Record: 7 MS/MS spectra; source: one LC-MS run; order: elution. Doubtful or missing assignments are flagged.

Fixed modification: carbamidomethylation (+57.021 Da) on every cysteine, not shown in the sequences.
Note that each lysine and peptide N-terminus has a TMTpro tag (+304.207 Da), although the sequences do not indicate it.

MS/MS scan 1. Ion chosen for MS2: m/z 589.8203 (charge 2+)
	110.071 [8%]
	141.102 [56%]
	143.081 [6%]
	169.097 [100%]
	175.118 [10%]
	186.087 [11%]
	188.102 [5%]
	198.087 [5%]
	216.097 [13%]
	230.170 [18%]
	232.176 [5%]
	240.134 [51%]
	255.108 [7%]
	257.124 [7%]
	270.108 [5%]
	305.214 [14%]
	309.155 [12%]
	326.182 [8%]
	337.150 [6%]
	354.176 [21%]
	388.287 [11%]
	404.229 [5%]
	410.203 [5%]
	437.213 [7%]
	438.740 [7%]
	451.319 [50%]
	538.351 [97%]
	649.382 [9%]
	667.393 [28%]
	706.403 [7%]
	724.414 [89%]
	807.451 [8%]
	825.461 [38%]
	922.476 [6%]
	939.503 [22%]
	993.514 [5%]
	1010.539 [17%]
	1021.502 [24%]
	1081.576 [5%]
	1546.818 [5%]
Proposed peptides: unassigned

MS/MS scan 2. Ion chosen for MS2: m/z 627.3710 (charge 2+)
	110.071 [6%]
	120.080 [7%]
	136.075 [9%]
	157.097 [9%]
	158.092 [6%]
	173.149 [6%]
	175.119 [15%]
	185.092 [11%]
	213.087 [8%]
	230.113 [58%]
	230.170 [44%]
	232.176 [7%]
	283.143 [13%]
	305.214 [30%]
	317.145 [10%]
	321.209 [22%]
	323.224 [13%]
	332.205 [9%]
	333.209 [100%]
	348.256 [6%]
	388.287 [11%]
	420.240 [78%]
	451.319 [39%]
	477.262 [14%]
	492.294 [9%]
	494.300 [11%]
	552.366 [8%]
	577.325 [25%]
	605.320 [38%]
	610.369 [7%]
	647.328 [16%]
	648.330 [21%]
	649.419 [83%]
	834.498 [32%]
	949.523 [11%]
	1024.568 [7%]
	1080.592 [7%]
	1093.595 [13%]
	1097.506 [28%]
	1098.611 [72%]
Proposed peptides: no reliable match

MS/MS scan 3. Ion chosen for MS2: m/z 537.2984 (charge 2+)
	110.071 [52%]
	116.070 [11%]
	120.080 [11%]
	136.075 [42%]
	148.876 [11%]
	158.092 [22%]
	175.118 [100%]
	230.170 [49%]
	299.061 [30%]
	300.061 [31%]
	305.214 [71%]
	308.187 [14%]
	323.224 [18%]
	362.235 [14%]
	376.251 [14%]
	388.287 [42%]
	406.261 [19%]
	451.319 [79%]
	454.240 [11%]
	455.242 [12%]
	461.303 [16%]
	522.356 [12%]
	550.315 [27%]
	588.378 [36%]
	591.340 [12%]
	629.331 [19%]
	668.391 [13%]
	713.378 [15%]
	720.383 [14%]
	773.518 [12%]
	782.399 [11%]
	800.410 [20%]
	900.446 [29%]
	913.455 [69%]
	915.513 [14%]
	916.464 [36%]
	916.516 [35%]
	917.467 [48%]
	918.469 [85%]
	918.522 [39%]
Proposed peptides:
1) SSAYSVR | more likely than not, 80%
2) other | less likely, 20%
Peak identities:
175.118  y1
550.315  b3
713.378  b4
800.410  b5
158.092  y1-17
782.399  b5-18
136.075  imm Y
305.214  whole tag

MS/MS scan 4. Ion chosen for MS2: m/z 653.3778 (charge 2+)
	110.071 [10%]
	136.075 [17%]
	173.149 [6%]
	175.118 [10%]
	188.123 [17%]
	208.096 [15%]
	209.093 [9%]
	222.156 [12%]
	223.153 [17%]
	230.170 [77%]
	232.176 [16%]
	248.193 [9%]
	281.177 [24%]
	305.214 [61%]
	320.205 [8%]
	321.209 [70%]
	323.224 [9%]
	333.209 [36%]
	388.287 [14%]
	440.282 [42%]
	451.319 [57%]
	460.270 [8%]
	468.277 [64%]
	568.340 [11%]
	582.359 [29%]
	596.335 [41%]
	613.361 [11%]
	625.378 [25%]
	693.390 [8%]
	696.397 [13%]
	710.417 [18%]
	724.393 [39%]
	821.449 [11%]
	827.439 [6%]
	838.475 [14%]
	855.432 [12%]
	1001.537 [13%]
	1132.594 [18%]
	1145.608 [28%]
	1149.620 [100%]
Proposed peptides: unassigned

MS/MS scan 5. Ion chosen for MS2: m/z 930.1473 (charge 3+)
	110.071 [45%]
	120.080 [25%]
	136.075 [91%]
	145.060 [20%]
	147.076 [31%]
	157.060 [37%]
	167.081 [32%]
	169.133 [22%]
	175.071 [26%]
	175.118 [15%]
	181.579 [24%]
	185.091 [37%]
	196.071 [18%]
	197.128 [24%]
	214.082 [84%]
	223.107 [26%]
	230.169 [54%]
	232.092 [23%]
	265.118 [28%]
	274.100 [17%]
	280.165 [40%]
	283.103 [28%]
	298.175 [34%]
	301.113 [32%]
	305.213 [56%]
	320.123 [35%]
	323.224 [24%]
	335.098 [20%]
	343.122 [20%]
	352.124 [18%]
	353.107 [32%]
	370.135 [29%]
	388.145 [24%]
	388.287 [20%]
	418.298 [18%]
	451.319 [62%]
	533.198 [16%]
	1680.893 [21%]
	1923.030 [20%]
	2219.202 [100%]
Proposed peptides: unassigned

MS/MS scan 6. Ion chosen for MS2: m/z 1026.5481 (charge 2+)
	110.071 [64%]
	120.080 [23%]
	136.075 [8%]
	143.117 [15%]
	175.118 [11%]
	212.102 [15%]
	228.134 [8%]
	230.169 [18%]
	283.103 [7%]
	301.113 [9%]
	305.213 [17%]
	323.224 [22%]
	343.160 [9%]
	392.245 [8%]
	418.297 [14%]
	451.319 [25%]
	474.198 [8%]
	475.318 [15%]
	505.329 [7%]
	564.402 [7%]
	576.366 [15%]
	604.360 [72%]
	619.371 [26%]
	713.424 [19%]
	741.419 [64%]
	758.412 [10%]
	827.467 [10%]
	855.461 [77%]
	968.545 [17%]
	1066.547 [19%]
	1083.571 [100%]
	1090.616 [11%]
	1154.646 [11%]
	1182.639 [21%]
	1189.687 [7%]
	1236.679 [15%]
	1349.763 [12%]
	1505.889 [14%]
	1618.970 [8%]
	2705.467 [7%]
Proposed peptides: no confident match

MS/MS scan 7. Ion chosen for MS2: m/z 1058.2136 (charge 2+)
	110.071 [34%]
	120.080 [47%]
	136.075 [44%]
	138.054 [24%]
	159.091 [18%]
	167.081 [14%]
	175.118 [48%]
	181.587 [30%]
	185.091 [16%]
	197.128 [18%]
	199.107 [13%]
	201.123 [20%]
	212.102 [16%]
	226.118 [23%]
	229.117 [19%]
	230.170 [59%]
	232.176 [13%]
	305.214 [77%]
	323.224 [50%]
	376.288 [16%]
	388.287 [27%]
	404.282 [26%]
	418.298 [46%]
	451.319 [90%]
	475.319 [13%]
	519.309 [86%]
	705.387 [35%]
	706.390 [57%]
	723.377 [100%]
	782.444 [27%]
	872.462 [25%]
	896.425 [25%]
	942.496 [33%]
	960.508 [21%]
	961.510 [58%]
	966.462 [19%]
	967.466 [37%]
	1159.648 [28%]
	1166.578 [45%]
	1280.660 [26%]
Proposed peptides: no reliable match

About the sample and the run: This one is from Mus musculus. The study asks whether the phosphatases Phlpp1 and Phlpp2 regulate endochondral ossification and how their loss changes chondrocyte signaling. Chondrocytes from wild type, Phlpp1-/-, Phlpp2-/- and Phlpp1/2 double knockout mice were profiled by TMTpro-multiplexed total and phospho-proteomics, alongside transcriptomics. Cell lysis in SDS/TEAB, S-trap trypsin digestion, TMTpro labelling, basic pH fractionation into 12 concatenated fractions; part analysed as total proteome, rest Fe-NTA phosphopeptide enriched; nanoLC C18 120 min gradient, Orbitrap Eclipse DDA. Sample conditions: material: chondrocytes; extract: total protein (unenriched); fraction: 11. Protease: trypsin.